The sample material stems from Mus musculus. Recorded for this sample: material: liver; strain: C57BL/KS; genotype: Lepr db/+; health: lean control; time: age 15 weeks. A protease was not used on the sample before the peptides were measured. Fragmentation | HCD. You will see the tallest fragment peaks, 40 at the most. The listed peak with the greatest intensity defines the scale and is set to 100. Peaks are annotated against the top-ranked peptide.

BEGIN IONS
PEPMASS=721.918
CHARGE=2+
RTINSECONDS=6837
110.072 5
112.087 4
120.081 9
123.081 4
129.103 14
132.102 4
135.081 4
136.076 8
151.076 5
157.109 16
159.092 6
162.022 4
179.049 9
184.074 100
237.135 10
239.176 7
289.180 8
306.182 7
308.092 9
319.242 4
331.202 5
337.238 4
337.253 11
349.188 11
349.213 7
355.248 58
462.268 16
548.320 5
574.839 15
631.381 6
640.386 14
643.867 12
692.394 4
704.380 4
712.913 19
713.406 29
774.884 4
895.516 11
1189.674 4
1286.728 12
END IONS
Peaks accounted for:
112.087  imm(R-NH3)
120.081  imm(F)
136.076  imm(Y)
237.135  b2-NH3
548.320  y4
574.839  b10^2+
631.381  b11^2+
643.867  y11^2+
712.913  prec-H2O^2+
713.406  prec-NH3^2+
895.516  b8
1189.674  y10
1286.728  y11
What it could be:
* RPPLGFLNPRLY [fairly high, 90%]
Share of listed intensity explained: 30%
Residues whose order the peaks leave open: P3-N8, P9-R10